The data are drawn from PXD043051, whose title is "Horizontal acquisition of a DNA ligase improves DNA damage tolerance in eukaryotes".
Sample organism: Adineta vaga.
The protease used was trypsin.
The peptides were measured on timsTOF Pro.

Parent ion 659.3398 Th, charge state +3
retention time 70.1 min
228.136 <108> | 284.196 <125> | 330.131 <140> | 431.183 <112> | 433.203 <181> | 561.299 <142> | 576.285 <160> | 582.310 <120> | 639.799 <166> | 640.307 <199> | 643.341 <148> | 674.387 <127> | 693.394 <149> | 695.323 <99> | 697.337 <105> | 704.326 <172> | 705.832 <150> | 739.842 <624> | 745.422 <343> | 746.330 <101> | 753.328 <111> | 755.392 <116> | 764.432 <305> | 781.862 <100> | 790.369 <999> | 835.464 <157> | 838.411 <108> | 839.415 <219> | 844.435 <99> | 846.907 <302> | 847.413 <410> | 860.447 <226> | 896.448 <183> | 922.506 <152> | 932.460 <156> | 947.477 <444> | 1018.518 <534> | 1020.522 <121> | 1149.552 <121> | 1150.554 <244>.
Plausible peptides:
#1 LAVLTAEEMASDALKEER	secure, 99%
Elemental formula: C83H142N22O31S | Calculated monoisotopic mass: 1974.9932 Da | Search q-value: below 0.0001 | Order not shown by the fragments: L1-A2, E16-R18
Annotated peaks: 790.369 y14++, 739.842 y13++, 1018.518 y9, 947.477 y8, 847.413 y15++ isotope, 745.422 y6, 846.907 y15++, 860.447 y7, 896.448 y16++, 433.203 y3, 704.326 y12++, 639.799 y11++, 561.299 y4, 330.131 internal AEE, 674.387 y5, 284.196 b3, 1149.552 y10, 781.862 y14-NH3++, 695.323 y12-H2O++